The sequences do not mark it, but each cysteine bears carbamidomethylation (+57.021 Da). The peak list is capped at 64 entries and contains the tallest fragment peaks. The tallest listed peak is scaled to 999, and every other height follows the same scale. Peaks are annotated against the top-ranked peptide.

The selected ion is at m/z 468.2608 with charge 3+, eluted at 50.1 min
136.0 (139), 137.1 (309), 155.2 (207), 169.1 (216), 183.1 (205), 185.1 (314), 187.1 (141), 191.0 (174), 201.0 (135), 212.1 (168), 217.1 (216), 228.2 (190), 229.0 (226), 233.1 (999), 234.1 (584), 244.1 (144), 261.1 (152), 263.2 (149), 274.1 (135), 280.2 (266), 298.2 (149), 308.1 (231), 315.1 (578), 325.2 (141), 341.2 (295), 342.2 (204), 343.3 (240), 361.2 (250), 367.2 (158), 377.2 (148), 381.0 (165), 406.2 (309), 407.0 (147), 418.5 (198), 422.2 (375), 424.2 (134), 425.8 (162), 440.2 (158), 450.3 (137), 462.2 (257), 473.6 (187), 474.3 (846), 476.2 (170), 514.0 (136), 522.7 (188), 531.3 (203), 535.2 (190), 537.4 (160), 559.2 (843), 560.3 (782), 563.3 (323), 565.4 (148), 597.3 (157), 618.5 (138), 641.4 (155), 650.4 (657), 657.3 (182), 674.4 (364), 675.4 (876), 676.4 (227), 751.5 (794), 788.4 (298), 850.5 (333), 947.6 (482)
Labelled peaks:
mz,ion
137.1,y1-H2O
155.2,y1
201.0,a2
212.1,b2-NH3
229.0,b2
325.2,b3-NH3
425.8,y6(2+)
474.3,y7(2+)
531.3,y8(2+)
565.4,y4
751.5,y5
850.5,y6
947.6,y7
ID: NNLNPVWR[Label:13C(6)15N(4)]PFK[Label:13C(6)15N(2)] (high, 99%)
PTMs: a heavy SILAC label on R8 and a heavy SILAC label on K11
Formula: C53[13C]12H97N13[15N]6O15
Mass error: -2.2 ppm
Backbone bonds with an ion: 7 of 10
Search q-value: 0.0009
Protein: Copine-3 (CPNE3, O75131)
Organism: Homo sapiens
Observed mass: 1401.761 Da
Residues the ladder does not order: R8-F10

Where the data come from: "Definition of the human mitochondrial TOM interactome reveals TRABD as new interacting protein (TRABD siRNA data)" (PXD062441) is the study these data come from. Source organism: Homo sapiens. SILAC-labelled HEK293 Flp-In T-REx cells, siRNA knockdown for 72 h, equal lysate amounts mixed, urea lysis, reduction/alkylation, tryptic in-solution digestion; Vanquish Neo UHPLC coupled to Orbitrap Ascend Tribrid. Recorded for this sample: strain: HEK293 Flp-In T-REx; material: whole cell lysate; medium: SILAC DMEM high glucose with 10% dialyzed FBS; time: 72 h after siRNA transfection; silac mix: TRABD siRNA versus non-targeting siRNA. Cleavage enzyme: trypsin. MS2 spectra: HCD, acquired on Orbitrap Ascend. Expect fragment mass errors of up to 0.5 m/z.